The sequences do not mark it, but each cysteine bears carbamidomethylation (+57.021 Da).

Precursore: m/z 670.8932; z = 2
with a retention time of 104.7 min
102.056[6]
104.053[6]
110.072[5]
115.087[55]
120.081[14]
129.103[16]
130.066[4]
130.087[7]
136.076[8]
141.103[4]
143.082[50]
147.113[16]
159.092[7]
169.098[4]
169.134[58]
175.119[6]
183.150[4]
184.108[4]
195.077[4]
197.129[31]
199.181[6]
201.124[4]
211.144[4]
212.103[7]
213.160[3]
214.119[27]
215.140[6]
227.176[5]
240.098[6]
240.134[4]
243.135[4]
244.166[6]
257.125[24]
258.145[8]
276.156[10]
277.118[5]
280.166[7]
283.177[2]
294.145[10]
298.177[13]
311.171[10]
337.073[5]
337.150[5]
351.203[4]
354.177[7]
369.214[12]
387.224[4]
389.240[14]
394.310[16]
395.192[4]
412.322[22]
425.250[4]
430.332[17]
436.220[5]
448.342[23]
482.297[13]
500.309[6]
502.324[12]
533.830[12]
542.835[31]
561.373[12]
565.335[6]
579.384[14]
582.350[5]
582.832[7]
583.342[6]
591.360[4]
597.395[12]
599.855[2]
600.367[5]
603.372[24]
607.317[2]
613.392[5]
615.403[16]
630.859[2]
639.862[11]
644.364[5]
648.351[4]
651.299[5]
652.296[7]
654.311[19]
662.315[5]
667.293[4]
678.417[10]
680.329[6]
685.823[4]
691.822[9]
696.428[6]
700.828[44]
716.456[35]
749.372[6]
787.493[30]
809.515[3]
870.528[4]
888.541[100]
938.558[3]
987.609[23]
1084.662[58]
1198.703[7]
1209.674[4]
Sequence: [+43.0058]-VNPVTALTLLEK (99%)
Mods: carbamylation on the N-terminus
Bond coverage: 11 of 11
Marked peaks:
102.056 → imm. E
115.087 → a1
129.103 → y1-H2O
130.087 → y1-NH3
143.082 → b1
147.113 → y1
169.134 → internal PV-CO
184.108 → internal NP-CO
197.129 → internal PV
199.181 → internal LL-CO
201.124 → internal VT
212.103 → internal NP
215.140 → internal LT
227.176 → internal LL
240.098 → b2-NH3
243.135 → internal LE
257.125 → b2
258.145 → y2-H2O
276.156 → y2
280.166 → internal PVT-H2O
298.177 → internal PVT
311.171 → internal NPV
337.150 → b3-NH3
354.177 → b3
369.214 → internal PVTA
387.224 → internal TALT
389.240 → y3
436.220 → b4-NH3
482.297 → internal PVTAL
502.324 → y4
533.830 → y10-H2O++
542.835 → y10++
583.342 → internal PVTALT
599.855 → y11++
603.372 → y5
607.317 → b6-H2O
716.456 → y6
787.493 → y7
870.528 → y8-H2O
888.541 → y8
987.609 → y9
1084.662 → y10
1198.703 → y11

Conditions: The sample comes from Homo sapiens. The sample: material: bladder tissue; method: LC-MS/MS, Q Exactive HF. Proteins were proteolysed with trypsin. Precursor fragmentation: HCD.